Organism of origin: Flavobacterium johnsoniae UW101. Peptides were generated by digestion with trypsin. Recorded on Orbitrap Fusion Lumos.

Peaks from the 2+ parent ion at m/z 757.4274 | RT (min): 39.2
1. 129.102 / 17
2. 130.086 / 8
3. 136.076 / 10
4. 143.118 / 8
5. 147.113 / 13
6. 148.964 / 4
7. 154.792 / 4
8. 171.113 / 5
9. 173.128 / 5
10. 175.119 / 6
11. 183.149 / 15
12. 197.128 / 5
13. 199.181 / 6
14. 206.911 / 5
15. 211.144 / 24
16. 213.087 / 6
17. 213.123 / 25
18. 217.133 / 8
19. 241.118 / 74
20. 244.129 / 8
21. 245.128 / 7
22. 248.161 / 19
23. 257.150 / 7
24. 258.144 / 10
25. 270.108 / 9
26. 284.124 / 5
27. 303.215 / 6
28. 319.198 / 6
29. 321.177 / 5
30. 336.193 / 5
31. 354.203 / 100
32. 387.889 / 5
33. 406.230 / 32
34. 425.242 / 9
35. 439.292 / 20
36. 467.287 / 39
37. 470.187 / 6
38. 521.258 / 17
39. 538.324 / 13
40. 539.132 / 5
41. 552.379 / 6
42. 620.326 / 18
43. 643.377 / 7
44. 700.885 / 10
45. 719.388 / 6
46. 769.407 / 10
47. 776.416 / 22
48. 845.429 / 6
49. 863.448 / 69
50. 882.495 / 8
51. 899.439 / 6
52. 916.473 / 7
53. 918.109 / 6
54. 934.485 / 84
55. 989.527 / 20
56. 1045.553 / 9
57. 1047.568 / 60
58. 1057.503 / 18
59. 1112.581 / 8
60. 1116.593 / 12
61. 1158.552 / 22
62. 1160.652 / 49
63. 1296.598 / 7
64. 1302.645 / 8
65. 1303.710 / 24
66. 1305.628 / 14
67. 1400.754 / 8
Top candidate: [+26.0157]-VDLIQSKIITDDK
ID confidence: tentative, 40%
Measured neutral mass: 1512.840 Da
Marked peaks: 354.203: b3, 241.118: b2, 1047.568: y9, 1160.652: y10, 467.287: b4, 213.123: a2, 439.292: a4, 129.102: y1-H2O, 147.113: y1, 244.129: y2-H2O, 130.086: y1-NH3, 336.193: b3-H2O